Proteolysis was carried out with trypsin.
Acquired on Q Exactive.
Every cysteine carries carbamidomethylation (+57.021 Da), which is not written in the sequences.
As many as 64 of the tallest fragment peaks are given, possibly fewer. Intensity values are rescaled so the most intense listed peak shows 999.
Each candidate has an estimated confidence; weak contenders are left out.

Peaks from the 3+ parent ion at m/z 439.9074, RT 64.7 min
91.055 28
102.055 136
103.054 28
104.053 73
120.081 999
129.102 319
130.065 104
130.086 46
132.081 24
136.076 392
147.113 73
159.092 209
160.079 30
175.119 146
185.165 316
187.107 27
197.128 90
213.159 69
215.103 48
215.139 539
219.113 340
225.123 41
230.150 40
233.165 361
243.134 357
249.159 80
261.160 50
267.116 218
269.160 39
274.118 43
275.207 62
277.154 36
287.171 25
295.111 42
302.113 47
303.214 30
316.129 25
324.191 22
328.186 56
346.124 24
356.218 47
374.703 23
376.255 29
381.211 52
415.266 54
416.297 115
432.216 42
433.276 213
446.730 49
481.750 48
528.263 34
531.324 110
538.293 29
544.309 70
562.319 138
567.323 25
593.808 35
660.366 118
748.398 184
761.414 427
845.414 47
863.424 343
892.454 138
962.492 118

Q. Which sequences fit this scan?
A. IELVDWEGTKK
Match confidence: near certain

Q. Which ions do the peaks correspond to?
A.
- y1, 147.113
- y2, 275.207
- y3, 376.255
- y4, 433.276
- y5, 562.319
- y6, 748.398
- y6 2+, 374.703
- y7, 863.424
- y7 2+, 432.216
- y8, 962.492
- y8 2+, 481.750
- y9 2+, 538.293
- b2, 243.134
- b3, 356.218
- y1-H2O, 129.102
- y1-NH3, 130.086
- y4-H2O, 415.266
- y5-H2O, 544.309
- y7-H2O, 845.414
- y10-H2O 2+, 593.808
- b2-H2O, 225.123
- a2, 215.139
- int. GTK-H2O, 269.160
- int. GTK, 287.171
- int. LVD, 328.186
- immonium E, 102.055
- immonium W, 159.092
Probable second peptide in the scan: FLYMTEDLKR/3 at m/z 439.23, with y1 175.119, b2 261.160, y2 303.214, y3 416.297, y4 531.324, y5 660.366, y6 761.414, y7 892.454